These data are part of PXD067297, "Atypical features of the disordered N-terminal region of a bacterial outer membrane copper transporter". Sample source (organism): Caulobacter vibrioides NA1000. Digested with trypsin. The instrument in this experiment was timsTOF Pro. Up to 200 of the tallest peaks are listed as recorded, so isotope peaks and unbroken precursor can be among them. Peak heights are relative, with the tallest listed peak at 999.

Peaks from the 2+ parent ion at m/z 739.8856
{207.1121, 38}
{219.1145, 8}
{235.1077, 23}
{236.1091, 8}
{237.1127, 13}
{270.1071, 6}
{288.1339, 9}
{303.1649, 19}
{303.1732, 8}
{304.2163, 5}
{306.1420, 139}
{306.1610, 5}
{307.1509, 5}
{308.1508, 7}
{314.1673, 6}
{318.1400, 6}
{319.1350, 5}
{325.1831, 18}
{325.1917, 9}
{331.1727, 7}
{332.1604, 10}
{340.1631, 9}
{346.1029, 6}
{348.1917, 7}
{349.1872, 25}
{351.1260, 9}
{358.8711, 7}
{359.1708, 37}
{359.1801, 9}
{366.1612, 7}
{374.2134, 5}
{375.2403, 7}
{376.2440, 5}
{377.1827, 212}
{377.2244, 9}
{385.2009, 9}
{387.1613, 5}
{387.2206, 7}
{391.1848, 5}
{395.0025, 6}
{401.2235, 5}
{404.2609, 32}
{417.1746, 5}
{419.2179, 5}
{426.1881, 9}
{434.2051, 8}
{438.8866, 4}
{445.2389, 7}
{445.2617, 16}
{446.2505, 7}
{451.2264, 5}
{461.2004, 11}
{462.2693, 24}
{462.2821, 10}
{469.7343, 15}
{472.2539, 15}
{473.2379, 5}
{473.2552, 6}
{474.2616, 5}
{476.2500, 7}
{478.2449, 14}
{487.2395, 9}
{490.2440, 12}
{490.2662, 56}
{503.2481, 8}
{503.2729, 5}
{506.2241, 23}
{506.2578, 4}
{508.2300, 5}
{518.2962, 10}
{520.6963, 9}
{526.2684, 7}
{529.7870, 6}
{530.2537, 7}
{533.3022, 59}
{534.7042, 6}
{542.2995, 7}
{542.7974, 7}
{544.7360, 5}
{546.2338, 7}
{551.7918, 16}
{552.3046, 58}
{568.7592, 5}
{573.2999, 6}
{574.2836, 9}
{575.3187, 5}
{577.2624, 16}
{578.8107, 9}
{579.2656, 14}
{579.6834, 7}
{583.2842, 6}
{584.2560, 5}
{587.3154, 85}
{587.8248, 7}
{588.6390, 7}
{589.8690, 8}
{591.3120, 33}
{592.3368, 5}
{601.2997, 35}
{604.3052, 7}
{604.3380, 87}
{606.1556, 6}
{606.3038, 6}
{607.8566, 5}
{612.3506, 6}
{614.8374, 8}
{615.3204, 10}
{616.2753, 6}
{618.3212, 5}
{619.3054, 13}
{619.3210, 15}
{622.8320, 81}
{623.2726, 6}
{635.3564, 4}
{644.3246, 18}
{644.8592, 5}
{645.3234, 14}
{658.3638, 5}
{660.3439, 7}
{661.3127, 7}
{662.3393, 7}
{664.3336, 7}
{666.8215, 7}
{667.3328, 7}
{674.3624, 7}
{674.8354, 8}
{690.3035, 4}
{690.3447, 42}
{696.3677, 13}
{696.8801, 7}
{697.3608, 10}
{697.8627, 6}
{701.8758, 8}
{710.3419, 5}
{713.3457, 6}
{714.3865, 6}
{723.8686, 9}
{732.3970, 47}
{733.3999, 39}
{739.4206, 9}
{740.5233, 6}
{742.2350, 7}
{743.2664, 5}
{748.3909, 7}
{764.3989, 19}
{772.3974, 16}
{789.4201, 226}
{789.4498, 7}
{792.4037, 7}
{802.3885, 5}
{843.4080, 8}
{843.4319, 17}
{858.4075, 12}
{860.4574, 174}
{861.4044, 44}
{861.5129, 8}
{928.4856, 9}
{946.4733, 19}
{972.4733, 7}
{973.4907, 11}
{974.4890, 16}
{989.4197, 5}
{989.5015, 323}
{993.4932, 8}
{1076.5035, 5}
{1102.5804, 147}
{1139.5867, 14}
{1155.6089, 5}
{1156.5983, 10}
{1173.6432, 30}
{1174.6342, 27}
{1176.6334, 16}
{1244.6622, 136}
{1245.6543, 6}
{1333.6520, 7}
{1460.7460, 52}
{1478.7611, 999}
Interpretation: SFAAIEAGQAETRK
ID confidence: high, 99%
Alternatives: -
Elemental formula: C63H103N19O22
Theoretical neutral mass: 1477.7525 Da
Error: +2.8 ppm
Explained intensity: 72%
Bond coverage: 12 of 13
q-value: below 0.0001
Protein: Conserved hypothetical cytosolic protein (CCNA_01139, A0A0H3C6K4)
Position in protein: 76-89
Protein's organism: Caulobacter vibrioides
Precursor neutral mass: 1477.757 Da
Order not shown by the fragments: T12-R13
Annotation: 207.1121 a2 | 219.1145 internal FA | 235.1077 b2 | 236.1091 b2 13C | 288.1339 b3-H2O | 306.1420 b3 | 349.1872 a4 | 359.1708 b4-H2O | 377.1827 b4 | 404.2609 y3 | 462.2693 a5 | 472.2539 b5-H2O | 473.2552 b5-H2O 13C | 490.2662 b5 | 533.3022 y4 | 551.7918 y10^2 | 587.3154 y11^2 | 591.3120 a6 | 601.2997 b6-H2O | 604.3380 y5 | 619.3054 b6 | 622.8320 y12^2 | 666.8215 b13^2 | 690.3447 b7 | 696.3677 y13^2 | 714.3865 y6-H2O | 732.3970 y6 | 733.3999 y6 13C | 772.3974 y7-NH3 | 789.4201 y7 | 843.4319 y8-NH3 | 858.4075 b9-NH3 | 860.4574 y8 | 946.4733 b10 | 972.4733 y9-NH3 | 989.5015 y9 | 1102.5804 y10 | 1155.6089 y11-H2O | 1156.5983 y11-NH3 | 1244.6622 y12 | 1478.7611 p